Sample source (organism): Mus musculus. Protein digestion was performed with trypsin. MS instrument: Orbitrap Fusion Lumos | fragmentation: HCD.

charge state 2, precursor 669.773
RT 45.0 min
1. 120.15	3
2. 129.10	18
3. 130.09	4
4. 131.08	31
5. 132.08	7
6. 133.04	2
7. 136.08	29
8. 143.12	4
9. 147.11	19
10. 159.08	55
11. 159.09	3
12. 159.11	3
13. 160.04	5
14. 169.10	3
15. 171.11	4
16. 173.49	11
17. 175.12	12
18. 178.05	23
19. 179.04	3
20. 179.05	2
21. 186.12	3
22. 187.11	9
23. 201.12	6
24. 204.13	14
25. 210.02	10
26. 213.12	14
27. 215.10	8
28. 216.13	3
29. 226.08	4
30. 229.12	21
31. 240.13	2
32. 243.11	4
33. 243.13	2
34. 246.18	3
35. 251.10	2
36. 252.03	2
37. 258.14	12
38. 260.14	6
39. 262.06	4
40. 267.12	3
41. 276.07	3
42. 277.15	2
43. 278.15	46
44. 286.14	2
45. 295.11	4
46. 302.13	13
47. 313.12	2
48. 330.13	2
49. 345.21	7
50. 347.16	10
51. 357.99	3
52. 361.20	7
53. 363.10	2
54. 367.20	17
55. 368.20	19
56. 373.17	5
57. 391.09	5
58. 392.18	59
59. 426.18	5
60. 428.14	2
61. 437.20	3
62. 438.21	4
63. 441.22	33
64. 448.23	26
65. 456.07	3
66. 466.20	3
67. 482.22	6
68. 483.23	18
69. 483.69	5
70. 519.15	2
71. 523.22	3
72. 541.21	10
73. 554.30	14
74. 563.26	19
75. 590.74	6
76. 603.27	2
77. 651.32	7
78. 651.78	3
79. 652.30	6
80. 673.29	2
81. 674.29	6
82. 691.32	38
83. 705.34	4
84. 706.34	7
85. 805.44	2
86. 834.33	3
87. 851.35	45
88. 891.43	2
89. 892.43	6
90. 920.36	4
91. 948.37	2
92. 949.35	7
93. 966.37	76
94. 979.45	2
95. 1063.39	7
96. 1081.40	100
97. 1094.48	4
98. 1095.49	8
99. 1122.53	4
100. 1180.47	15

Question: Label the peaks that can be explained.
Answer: a2 131.08; imm(C(cam)) 133.04; internal AV-CO 143.12; b2 159.08; imm(W) 159.09; internal AV 171.11; y1 175.12; internal VD-CO 187.11; internal VD 215.10; b3-H2O 240.13; b3 258.14; internal N(deam)C(cam) 276.07; internal AVD 286.14; internal VDN(deam) 330.13; y2 361.20; b4 373.17; internal DN(deam)C(cam) 391.09; y6^2 426.18; y3 448.23; y7^2 483.69; internal DN(deam)C(cam)Q 519.15; y8^2 541.21; y4 563.26; y9^2 590.74; y5-NH3 674.29; y5 691.32; y6-NH3 834.33; y6 851.35; y7-H2O 948.37; y7-NH3 949.35; y7 966.37; y8-H2O 1063.39; y8 1081.40; y9 1180.47

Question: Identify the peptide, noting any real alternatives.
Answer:
1. SAVDN(deam)C(cam)QDSWR - very high